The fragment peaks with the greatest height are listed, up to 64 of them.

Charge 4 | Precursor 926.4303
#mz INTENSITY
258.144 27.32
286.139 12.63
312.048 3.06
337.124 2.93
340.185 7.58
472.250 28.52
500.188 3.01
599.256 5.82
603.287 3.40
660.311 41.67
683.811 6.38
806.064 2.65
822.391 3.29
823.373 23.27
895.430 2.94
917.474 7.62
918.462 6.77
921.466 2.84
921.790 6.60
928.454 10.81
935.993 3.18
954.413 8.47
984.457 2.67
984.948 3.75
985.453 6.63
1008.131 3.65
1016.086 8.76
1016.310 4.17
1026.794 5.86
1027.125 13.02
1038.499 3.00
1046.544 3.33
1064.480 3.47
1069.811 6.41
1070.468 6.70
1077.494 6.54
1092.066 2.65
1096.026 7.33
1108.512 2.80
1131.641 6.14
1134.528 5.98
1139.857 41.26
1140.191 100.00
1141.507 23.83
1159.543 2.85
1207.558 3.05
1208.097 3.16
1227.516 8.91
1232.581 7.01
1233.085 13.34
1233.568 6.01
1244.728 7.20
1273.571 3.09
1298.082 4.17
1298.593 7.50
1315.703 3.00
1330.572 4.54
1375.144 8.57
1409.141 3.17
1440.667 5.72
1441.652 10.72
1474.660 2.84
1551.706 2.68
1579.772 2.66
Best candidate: unknown
Neutral mass: 3701.692 Da

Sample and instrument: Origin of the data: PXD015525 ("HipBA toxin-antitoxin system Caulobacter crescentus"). The sample originates from Caulobacter vibrioides NA1000. Sample conditions: strain: NA1000; material: cells; genotype: wild type; time: exponential phase; medium: PYE; extract: SCX fraction, IMAC phosphopeptide enrichment. The digestion used trypsin. Run on Q Exactive, fragmented with HCD.